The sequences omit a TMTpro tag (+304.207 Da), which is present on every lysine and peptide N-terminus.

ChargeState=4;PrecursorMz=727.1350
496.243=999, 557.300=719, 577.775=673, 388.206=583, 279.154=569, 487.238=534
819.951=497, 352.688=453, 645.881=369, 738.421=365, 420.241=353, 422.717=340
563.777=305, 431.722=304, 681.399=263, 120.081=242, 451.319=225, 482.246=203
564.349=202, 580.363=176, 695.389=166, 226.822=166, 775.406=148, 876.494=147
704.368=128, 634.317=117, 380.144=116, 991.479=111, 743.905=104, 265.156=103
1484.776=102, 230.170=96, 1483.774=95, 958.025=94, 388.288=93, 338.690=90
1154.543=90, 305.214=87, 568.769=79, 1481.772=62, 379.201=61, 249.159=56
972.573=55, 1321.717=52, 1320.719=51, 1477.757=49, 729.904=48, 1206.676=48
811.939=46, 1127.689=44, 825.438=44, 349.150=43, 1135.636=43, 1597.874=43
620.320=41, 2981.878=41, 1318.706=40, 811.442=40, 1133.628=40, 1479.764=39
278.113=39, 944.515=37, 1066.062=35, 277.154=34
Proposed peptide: N[Deamidated]HFASEYIYNAYKDEK, 0.99
Mods: deamidation on N1 | Formula: C115[13C]21H200N24[15N]6O39 | Monoisotopic mass: 2904.5116 Da | Error: -0.2 ppm | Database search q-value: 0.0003 | Neutral mass: 2904.511 Da | Residues the ladder does not order: none
Fragment ions: b_6^2+ 496.24, b_2 557.30, b_7^2+ 577.78, b_4^2+ 388.21, b_2^2+ 279.15, b_6-H2O^2+ 487.24, y_8^2+ 819.95, b_3^2+ 352.69, y_5^2+ 645.88, y_7^2+ 738.42, b_1 420.24, b_5-H2O^2+ 422.72, b_5^2+ 431.72, y_6^2+ 681.40, F immonium 120.08, y_1 451.32, y_4^2+ 564.35, y_2 580.36, y_3 695.39, b_4 775.41, y_9^2+ 876.49, b_3 704.37, b_8^2+ 634.32, internal-SEY 380.14, b_6 991.48, y_10^2+ 958.03, b_7 1154.54, cleaved tag 305.21, b_7-H2O^2+ 568.77, b_4-H2O^2+ 379.20, internal-YI-CO 249.16, y_7-NH3^2+ 729.90, y_8-NH3^2+ isotope 811.94, y_4 1127.69, internal-YNA 349.15, y_8-NH3^2+ 811.44, internal-YN 278.11, y_12^2+ 1066.06, internal-YI 277.15

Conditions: Proteolytic enzyme: trypsin. Source instrument: Orbitrap Fusion Lumos.